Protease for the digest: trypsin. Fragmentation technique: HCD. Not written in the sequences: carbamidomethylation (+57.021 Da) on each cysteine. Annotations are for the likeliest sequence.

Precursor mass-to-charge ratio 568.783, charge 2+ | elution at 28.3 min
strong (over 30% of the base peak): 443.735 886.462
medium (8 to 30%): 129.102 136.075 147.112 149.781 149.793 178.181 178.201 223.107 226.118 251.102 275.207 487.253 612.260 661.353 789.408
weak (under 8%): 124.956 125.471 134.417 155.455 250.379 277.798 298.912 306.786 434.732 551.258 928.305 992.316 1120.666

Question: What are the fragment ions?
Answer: 129.102 y(1)-H2O; 136.075 immonium Y; 147.112 y(1); 223.107 a(2); 226.118 internal-PQ; 251.102 b(2); 275.207 y(2); 434.732 y(8)-H2O²⁺; 443.735 y(8)²⁺; 487.253 y(9)²⁺; 612.260 internal-PQSSPD; 661.353 y(6); 789.408 y(7); 886.462 y(8)

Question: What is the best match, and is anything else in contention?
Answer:
- YSPQSSPDKK 99%

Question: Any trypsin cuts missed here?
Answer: Missed cleavages: 1; C-terminal to K9.